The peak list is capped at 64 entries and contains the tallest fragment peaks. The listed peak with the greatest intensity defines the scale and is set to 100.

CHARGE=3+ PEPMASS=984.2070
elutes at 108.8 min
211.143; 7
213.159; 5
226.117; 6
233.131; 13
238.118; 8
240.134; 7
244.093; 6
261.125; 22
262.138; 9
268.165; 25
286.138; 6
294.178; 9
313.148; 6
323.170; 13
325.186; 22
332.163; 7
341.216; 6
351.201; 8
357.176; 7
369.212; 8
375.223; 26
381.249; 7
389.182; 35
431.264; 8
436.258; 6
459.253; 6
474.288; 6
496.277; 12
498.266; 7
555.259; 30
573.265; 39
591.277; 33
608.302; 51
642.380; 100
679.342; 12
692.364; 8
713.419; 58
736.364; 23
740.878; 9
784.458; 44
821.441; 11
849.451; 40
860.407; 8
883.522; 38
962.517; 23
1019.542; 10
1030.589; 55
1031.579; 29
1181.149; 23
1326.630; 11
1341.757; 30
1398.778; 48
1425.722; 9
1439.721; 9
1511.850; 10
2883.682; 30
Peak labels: [(213.159, "internal-VL"), (226.117, "internal-PQ"), (233.131, "a2"), (240.134, "internal-AAP"), (244.093, "internal-GDA"), (261.125, "b2"), (262.138, "y2"), (268.165, "internal-LGP"), (286.138, "internal-LGD"), (323.170, "internal-PPQ"), (325.186, "b3-64"), (341.216, "internal-GLLG"), (357.176, "internal-LGDA"), (369.212, "internal-LGPT"), (375.223, "y3"), (381.249, "internal-LLGP"), (389.182, "b3"), (431.264, "internal-LFVA"), (474.288, "y4"), (496.277, "internal-PAVLD"), (573.265, "b5-18"), (591.277, "b5"), (608.302, "internal-PPQLGD"), (642.380, "y6"), (713.419, "y7"), (784.458, "y8"), (883.522, "y9"), (1019.542, "b10-64"), (1030.589, "y10"), (1326.630, "b13"), (1341.757, "y13"), (1398.778, "y14"), (1439.721, "b14")]
Top hit: M(ox)LQTTPPQLGDAGLLGPTLFVAAPAVLDK (99%)
Formula: C134H220N32O40S
Explained intensity: 70%
Protein match: AMP-dependent synthetase/ligase domain-containing protein (PANT1444_LOCUS4087, A0A7S0E8W3)

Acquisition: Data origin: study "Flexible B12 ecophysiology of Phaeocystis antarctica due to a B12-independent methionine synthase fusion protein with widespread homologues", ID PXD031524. This sample is of Phaeocystis antarctica origin. The proteins were cleaved with trypsin. The data come from Q Exactive.